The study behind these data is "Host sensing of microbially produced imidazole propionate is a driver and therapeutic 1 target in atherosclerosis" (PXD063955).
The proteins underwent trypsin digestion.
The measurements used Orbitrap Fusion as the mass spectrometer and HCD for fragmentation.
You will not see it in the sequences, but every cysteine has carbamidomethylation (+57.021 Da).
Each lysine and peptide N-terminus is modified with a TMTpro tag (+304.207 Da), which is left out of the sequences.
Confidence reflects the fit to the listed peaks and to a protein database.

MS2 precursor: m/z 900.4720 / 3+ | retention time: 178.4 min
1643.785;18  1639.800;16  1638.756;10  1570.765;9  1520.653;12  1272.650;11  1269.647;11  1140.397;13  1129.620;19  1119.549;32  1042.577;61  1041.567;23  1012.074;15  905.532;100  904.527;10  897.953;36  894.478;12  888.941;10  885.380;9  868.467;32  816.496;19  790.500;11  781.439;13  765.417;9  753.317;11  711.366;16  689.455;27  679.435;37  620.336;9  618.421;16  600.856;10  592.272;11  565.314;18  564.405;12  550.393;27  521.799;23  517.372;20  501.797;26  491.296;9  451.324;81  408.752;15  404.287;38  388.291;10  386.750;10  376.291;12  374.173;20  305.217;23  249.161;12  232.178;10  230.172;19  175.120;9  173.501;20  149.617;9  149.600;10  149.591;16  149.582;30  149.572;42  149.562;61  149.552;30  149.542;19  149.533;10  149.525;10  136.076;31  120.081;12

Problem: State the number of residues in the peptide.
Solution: The peptide is 18 residues long.

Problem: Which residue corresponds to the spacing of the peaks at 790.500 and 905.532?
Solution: Peak-to-peak difference 115.032; matches aspartate (D), residue mass 115.027.

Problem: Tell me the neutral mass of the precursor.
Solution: 2698.394 Da, where the mass equals 3 times (m/z − 1.00728).

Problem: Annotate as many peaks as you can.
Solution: 120.081 [immonium F], 136.076 [immonium Y], 305.217 [intact tag], 374.173 [int PFE], 376.291 [a1], 404.287 [b1], 408.752 [y4++], 451.324 [y1], 517.372 [b2], 521.799 [y6++], 550.393 [y2], 565.314 [y7++], 618.421 [b3], 679.435 [y3], 689.455 [b4], 711.366 [y9++], 753.317 [int PFEYES], 790.500 [b5], 816.496 [y4], 888.941 [y12-H2O++], 894.478 [p-H2O+++], 897.953 [y12++], 905.532 [b6], 1129.620 [y7]

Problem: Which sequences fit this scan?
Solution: VLTATDPFEYESPEHEVK
Match confidence: very strong, 99%

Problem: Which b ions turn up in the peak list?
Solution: b1, b2, b3, b4, b5 and b6.

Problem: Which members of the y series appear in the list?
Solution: y1, y2, y3, y4, y6, y7, y9 and y12.

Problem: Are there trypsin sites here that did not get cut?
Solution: None present.